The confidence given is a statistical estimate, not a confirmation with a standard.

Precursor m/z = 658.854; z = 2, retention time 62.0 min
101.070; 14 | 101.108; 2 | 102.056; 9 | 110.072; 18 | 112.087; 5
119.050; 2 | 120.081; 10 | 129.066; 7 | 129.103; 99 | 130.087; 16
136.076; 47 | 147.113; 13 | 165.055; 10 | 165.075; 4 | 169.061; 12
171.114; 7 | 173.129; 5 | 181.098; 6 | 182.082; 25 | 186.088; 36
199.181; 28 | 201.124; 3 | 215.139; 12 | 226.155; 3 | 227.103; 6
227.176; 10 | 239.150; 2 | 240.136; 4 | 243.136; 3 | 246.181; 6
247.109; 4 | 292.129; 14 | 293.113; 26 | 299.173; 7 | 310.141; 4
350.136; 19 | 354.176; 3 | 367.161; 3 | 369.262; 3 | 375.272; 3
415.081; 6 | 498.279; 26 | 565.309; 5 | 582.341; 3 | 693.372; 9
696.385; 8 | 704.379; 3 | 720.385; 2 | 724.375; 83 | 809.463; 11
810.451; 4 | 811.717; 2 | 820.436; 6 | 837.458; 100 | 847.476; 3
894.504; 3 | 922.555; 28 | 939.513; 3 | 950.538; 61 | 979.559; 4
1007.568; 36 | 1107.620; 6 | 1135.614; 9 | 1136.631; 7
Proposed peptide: RINNPELLGQY, 99%
Modified residues: none
Elemental formula: C58H93N17O18
Matched intensity: 69%
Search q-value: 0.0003
From protein: Endophilin-B1 (SH3GLB1, Q9Y371)
Position in protein: 90-100
Species: Homo sapiens
Explained peaks:
101.070; 14 imm(Q) | 101.108; 2 ? | 102.056; 9 imm(E) | 110.072; 18 ? | 112.087; 5 imm(R-NH3)
119.050; 2 ? | 120.081; 10 ? | 129.066; 7 ? | 129.103; 99 ? | 130.087; 16 ?
136.076; 47 imm(Y) | 147.113; 13 ? | 165.055; 10 ? | 165.075; 4 ? | 169.061; 12 ?
171.114; 7 internal LG | 173.129; 5 ? | 181.098; 6 ? | 182.082; 25 y1 | 186.088; 36 internal GQ
199.181; 28 internal LL-CO | 201.124; 3 ? | 215.139; 12 internal EL-CO | 226.155; 3 ? | 227.103; 6 internal PE
227.176; 10 internal LL | 239.150; 2 ? | 240.136; 4 ? | 243.136; 3 internal EL | 246.181; 6 ?
247.109; 4 ? | 292.129; 14 y2-H2O | 293.113; 26 y2-NH3 | 299.173; 7 internal LGQ | 310.141; 4 y2
350.136; 19 y3-NH3 | 354.176; 3 b6-NH3++ | 367.161; 3 y3 | 369.262; 3 ? | 375.272; 3 ?
415.081; 6 ? | 498.279; 26 b4 | 565.309; 5 ? | 582.341; 3 ? | 693.372; 9 ?
696.385; 8 a6 | 704.379; 3 ? | 720.385; 2 ? | 724.375; 83 b6 | 809.463; 11 a7
810.451; 4 ? | 811.717; 2 ? | 820.436; 6 b7-NH3 | 837.458; 100 b7 | 847.476; 3 ?
894.504; 3 ? | 922.555; 28 a8 | 939.513; 3 ? | 950.538; 61 b8 | 979.559; 4 ?
1007.568; 36 b9 | 1107.620; 6 ? | 1135.614; 9 b10 | 1136.631; 7 ?

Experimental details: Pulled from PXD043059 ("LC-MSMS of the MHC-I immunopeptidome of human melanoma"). organism=Homo sapiens. The sample: extract: MHC class I immunoprecipitated peptides. The peptides were measured without protease digestion. For these measurements the instrument was orbitrap.